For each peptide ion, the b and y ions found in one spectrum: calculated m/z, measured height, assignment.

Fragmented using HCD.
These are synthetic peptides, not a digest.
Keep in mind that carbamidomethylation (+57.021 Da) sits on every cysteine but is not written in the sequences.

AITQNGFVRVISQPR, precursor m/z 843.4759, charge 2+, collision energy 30
175.1190=100 "y1"
185.1284=47 "b2"
272.1717=89 "y2"
286.1761=21 "b3"
400.2303=21 "y3"
414.2347=5 "b4"
487.2623=50 "y4"
543.8063=12 "b10(2+)"
551.3300=9 "y9(2+)"
579.8408=24 "y10(2+)"
600.3464=42 "y5"
636.8622=8 "y11(2+)"
699.4148=44 "y6"
700.8915=14 "y12(2+)"
732.3675=6 "b7"
751.4153=24 "y13(2+)"
987.5370=11 "b9"
1086.6055=18 "b10"
1199.6896=20 "b11"
1286.7216=14 "b12"
1414.7802=47 "b13"
1511.8329=14 "b14"

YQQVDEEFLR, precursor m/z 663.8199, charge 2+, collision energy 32
175.1190=12 "y1"
288.2030=5 "y2"
292.1292=50 "b2"
420.1878=15 "b3"
435.2714=12 "y3"
519.2562=1 "b4"
564.3140=12 "y4"
693.3566=29 "y5"
808.3835=54 "y6"
907.4520=52 "y7"
1035.5105=100 "y8"
1163.5691=2 "y9"

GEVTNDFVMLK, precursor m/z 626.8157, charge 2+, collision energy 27
147.1128=18 "y1"
187.0713=40 "b2"
260.1969=10 "y2"
286.1397=16 "b3"
387.1874=8 "b4"
391.2374=18 "y3"
484.2495=5 "y8(2+)"
490.3058=7 "y4"
533.7837=15 "y9(2+)"
637.3742=7 "y5"
752.4011=15 "y6"
866.4440=48 "y7"
967.4918=100 "y8"
1066.5602=36 "y9"

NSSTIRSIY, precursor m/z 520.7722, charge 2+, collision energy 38
182.0812=43 "y1"
202.0822=34 "b2"
289.1143=2 "b3"
295.1652=4 "y2"
390.1619=2 "b4"
538.2984=29 "y4"
651.3824=35 "y5"
659.3471=10 "b6"
746.3792=14 "b7"
752.4301=69 "y6"
839.4622=100 "y7"
859.4632=4 "b8"
926.4942=26 "y8"